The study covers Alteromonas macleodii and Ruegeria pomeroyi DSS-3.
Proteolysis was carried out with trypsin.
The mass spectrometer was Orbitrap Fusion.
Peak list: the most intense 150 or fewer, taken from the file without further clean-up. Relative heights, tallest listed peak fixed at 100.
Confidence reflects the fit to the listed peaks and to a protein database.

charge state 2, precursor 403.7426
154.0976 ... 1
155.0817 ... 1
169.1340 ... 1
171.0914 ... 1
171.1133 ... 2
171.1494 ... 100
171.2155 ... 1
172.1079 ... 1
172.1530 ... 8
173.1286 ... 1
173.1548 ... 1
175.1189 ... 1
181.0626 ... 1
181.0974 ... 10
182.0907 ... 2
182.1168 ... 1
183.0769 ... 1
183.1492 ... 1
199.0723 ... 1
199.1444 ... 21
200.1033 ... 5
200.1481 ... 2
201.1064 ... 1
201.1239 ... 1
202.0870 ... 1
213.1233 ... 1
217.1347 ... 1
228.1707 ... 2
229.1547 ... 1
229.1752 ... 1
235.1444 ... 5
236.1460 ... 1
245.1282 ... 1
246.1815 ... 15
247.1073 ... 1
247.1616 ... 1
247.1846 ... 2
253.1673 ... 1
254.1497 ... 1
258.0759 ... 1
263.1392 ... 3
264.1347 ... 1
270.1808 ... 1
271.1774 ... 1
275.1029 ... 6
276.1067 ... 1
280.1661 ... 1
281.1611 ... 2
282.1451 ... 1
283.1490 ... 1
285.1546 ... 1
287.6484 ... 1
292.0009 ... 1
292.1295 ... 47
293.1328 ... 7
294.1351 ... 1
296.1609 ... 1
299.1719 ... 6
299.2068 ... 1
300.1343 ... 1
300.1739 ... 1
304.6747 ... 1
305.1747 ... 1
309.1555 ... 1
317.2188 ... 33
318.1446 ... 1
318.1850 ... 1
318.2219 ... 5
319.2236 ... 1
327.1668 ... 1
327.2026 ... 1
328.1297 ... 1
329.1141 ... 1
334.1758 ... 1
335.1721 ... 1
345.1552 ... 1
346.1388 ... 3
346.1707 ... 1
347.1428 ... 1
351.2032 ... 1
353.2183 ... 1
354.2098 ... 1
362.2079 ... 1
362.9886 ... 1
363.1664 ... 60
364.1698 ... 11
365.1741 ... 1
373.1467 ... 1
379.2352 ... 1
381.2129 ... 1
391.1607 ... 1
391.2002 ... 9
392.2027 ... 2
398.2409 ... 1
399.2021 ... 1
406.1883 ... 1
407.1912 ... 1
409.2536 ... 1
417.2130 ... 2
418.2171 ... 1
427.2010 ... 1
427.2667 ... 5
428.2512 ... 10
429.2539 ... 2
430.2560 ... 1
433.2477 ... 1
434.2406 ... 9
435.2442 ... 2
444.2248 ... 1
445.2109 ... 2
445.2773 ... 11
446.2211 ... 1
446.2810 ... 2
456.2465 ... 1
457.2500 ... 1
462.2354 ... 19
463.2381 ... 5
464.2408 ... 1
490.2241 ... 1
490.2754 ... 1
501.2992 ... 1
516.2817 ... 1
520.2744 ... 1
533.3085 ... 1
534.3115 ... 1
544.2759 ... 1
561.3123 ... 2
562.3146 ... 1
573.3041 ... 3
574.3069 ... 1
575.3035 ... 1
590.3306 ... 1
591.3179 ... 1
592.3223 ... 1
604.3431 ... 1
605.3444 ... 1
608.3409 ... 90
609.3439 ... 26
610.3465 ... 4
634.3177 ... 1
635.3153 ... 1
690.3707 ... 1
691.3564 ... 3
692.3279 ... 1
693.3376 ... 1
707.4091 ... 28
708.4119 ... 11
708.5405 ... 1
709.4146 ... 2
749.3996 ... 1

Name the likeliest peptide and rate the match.
VVYQAVK (prob. 0.99)

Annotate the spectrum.
246.1815  y2
317.2188  y3
445.2773  y4
608.3409  y5
304.6747  y5++
707.4091  y6
354.2098  y6++
199.1444  b2
362.2079  b3
228.1707  y2-H2O
229.1547  y2-NH3
299.2068  y3-H2O
427.2667  y4-H2O
428.2512  y4-NH3
591.3179  y5-NH3
296.1609  y5-NH3++
544.2759  b5-NH3
171.1494  a2
171.1133  AV internal
172.1079  QA-CO internal
200.1033  QA internal
235.1444  VY-CO internal
263.1392  VY internal
264.1347  YQ-CO internal
292.1295  YQ internal
299.1719  QAV internal
363.1664  YQA internal
391.2002  VYQ internal
462.2354  VYQA internal
172.1530  a2 M+1
173.1548  a2 M+2
200.1481  b2 M+1
201.1064  QA internal M+1
229.1752  y2-H2O M+1
236.1460  VY-CO internal M+1
247.1846  y2 M+1
293.1328  YQ internal M+1
294.1351  YQ internal M+2
300.1739  QAV internal M+1
305.1747  y5++ M+1
318.2219  y3 M+1
319.2236  y3 M+2
364.1698  YQA internal M+1
365.1741  YQA internal M+2
392.2027  VYQ internal M+1
429.2539  y4-NH3 M+1
430.2560  y4-NH3 M+2
446.2810  y4 M+1
463.2381  VYQA internal M+1
464.2408  VYQA internal M+2
592.3223  y5-NH3 M+1
609.3439  y5 M+1
610.3465  y5 M+2
708.4119  y6 M+1
709.4146  y6 M+2

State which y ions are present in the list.
y2, y3, y4, y5 and y6.

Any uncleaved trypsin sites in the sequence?
No missed sites.